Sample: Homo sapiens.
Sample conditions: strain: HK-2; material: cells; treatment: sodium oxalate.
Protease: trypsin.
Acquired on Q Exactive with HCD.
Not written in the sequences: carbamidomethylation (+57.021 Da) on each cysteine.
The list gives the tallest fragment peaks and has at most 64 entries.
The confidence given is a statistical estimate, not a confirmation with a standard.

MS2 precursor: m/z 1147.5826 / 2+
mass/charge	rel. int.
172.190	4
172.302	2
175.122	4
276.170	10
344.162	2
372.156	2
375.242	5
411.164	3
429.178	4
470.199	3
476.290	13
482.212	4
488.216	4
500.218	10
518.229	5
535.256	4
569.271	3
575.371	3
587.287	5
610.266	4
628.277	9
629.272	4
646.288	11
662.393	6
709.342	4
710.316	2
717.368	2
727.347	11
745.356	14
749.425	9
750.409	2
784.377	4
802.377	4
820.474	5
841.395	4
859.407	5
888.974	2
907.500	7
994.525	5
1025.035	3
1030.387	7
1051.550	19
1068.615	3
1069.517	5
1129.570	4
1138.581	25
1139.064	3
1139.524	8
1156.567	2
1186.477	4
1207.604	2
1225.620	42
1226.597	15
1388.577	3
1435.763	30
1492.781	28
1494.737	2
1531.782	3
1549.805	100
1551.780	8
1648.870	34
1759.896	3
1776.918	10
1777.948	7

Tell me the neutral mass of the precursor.
The value is 2293.151 Da, the product of (m/z − 1.00728) and 2.

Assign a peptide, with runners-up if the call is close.
1) SASGSGAQVGGPISSGSSASSVTVTR, probability 0.99

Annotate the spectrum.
[(175.122, "y1"), (276.170, "y2"), (344.162, "int. SGAQ"), (372.156, "b5-H2O"), (375.242, "y3"), (429.178, "b6-H2O"), (476.290, "y4"), (500.218, "b7-H2O"), (518.229, "b7"), (628.277, "b8-H2O"), (629.272, "b8-NH3"), (646.288, "b8"), (662.393, "y6"), (727.347, "b9-H2O"), (745.356, "b9"), (749.425, "y7"), (784.377, "b10-H2O"), (802.377, "b10"), (820.474, "y8"), (841.395, "b11-H2O"), (859.407, "b11"), (888.974, "y19++"), (907.500, "y9"), (994.525, "y10"), (1025.035, "y23++"), (1051.550, "y11"), (1138.581, "y12"), (1139.064, "precursor-NH3++"), (1156.567, "b14"), (1207.604, "y13-H2O"), (1225.620, "y13"), (1226.597, "b15-NH3"), (1435.763, "y15"), (1492.781, "y16"), (1531.782, "y17-H2O"), (1549.805, "y17"), (1648.870, "y18"), (1759.896, "y19-NH3"), (1776.918, "y19")]

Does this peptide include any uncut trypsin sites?
No, none.